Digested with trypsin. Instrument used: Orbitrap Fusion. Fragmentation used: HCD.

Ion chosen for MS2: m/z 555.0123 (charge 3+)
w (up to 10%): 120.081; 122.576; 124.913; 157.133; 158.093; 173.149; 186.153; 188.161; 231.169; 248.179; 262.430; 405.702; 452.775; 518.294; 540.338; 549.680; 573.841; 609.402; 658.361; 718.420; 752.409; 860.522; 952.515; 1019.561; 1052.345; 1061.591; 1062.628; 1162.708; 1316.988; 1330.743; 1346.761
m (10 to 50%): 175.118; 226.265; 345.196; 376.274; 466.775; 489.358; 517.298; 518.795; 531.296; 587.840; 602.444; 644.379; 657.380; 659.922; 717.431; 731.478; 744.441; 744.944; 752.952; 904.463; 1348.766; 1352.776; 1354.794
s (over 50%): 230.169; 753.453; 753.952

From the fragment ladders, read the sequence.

Converting the precursor at m/z 555.0123 (3+) to neutral mass gives 1662.015 Da.

y ladder from the C-terminus, baseline water + proton = 19.018:
y1 376.274: +357.256 = K(+229.16)
y2 489.358: +113.084 = L/I
y3 602.444: +113.086 = L/I
y4 731.478: +129.034 = E
y5 860.522: +129.044 = E
What remains between the final y ion and the whole peptide (MH+)? 802.50 = residues not identified by this step

In the b series, reading runs from the N-terminus and begins at a proton (1.007):
b1 345.196: +344.189 = D with the terminal +229.16
b(n) 1061.591: +716.395 = residues not identified by this step
The gap from the last b ion to the whole peptide (MH+, less water) is 583.42, which corresponds to residues not identified by this step

Given the precursor mass, the b ion at 345.196 and the y ion at 860.522 break bonds that are 458.31 apart: a mass that would fit K(+229.16) + T

That gives [+229.1629]-D<gap 458.31>EELLK[+229.1629]; these steps do not settle the rest. Any L could be I.

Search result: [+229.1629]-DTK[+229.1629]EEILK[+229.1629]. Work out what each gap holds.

TK[+229.1629] weighs 458.306, for the gap of 458.31.
Whole peptide: calculated 1662.017 Da, measured 1662.015.

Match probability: 0.99
Fragment assignments:
230.169 cleaved tag
345.196 b1
376.274 y1
466.775 b4(2+)
489.358 y2
531.296 b5(2+)
587.840 b6(2+)
602.444 y3
609.402 y6(2+)
644.379 b7(2+)
659.922 y7(2+)
731.478 y4
860.522 y5
1061.591 b5